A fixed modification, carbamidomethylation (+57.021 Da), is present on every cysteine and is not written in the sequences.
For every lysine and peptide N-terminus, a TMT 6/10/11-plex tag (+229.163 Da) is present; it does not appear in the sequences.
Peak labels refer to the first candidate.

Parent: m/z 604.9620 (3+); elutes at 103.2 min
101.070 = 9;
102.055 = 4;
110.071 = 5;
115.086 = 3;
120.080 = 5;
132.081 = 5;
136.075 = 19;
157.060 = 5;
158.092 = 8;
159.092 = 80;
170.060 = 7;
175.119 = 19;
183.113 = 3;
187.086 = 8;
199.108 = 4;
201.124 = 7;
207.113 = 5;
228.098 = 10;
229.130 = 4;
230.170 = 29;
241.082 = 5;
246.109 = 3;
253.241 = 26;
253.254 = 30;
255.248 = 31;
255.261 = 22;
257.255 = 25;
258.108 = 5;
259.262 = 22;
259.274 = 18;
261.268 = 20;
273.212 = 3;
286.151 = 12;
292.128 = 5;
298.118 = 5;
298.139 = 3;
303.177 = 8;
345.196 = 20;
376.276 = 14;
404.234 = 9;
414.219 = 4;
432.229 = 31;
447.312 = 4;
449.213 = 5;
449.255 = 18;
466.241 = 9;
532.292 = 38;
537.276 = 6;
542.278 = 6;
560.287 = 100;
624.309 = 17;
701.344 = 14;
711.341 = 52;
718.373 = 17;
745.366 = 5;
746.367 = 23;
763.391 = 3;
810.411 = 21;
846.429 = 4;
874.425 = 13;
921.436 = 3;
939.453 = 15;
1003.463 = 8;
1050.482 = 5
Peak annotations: 175.119 is y1 +R; 303.177 is y3 +GA; 466.241 is y4 +Y; 537.276 is y5 +A; 624.309 is y6 +S; 711.341 is y7 +S; 810.411 is y8 +V; 939.453 is y9 +E; 345.196 is b1 +D; 432.229 is b2 +S; 560.287 is b3 +Q; 746.367 is b4 +W; 874.425 is b5 +Q; 1003.463 is b6 +E; 158.092 is y1-NH3; 229.130 is y2-NH3; 286.151 is y3-NH3; 449.213 is y4-NH3; 921.436 is y9-H2O; 1050.482 is y10-NH3; 414.219 is b2-H2O; 542.278 is b3-H2O; 404.234 is a2; 532.292 is a3; 718.373 is a4; 846.429 is a5; 228.098 is internal SSA-H2O; 246.109 is internal SSA; 258.108 is internal QE; 292.128 is internal AYG; 101.070 is Q immonium; 102.055 is E immonium; 136.075 is Y immonium; 159.092 is W immonium; 230.170 is whole tag
Top candidate: DSQWQEVSSAYGAR
Probability correct: 0.99
Other possibilities: none close
Mass error: +0.0 ppm
Matched intensity: 66%
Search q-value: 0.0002
Organism: Mytilus galloprovincialis
Measured neutral mass: 1811.864 Da

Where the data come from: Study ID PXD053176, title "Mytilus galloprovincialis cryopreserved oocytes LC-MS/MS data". The sample was prepared from Mytilus galloprovincialis. Experimental condition: material: oocytes; multiplexed conditions: seawater control, DMSO 1.5 M, ethylene glycol 1.5 M, each cryoprotectant with flash freezing or monitored slow freezing; fraction: 3. Peptides were produced with trypsin as the protease. The data come from LTQ Orbitrap Elite.